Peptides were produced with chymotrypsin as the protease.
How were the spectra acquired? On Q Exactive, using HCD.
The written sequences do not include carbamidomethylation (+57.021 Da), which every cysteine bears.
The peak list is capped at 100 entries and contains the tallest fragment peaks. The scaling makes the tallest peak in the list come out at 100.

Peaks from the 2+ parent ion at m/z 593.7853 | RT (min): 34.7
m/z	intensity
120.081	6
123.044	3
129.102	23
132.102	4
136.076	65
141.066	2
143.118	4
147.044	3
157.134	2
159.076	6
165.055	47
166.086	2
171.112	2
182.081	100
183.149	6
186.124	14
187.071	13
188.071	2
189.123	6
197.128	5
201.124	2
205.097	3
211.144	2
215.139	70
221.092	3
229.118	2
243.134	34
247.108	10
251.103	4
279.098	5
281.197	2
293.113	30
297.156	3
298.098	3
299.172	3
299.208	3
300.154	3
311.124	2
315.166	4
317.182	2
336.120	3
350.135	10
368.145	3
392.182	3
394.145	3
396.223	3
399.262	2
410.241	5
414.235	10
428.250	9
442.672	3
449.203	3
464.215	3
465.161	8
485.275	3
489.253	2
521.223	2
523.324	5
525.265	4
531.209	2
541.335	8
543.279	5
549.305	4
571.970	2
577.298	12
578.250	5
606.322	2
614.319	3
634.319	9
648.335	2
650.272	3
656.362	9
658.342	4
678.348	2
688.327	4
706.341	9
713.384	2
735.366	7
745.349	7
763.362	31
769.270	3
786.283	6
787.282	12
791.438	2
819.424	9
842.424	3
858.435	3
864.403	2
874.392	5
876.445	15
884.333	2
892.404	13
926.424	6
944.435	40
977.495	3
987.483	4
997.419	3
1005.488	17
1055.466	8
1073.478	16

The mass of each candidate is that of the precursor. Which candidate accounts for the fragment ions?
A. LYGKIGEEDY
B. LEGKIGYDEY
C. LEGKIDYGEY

Chosen: C (LEGKIDYGEY). b and y ions that find a matching peak: 3 for A, 10 for B and 14 for C.

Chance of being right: 99%
Assignments:
m/z 136.076: Imm-Y
m/z 159.076: int. EG-CO
m/z 182.081: y1
m/z 186.124: int. GK
m/z 187.071: int. EG
m/z 201.124: int. ID-CO
m/z 215.139: a2
m/z 221.092: int. YG
m/z 229.118: int. ID
m/z 243.134: b2
m/z 251.103: int. DY-CO
m/z 279.098: int. DY
m/z 293.113: y2-H2O
m/z 297.156: int. EGK-H2O
m/z 299.208: int. GKI
m/z 300.154: b3
m/z 311.124: y2
m/z 315.166: int. EGK
m/z 336.120: int. DYG
m/z 350.135: y3-H2O
m/z 368.145: y3
m/z 392.182: int. IDY
m/z 410.241: b4-H2O
m/z 414.235: int. GKID
m/z 428.250: b4
m/z 449.203: int. IDYG
m/z 465.161: int. DYGE
m/z 523.324: b5-H2O
m/z 531.209: y4
m/z 541.335: b5
m/z 656.362: b6
m/z 819.424: b7
m/z 858.435: b8-H2O
m/z 876.445: b8
m/z 926.424: y8-H2O
m/z 944.435: y8
m/z 977.495: a9
m/z 987.483: b9-H2O
m/z 1005.488: b9
m/z 1055.466: y9-H2O
m/z 1073.478: y9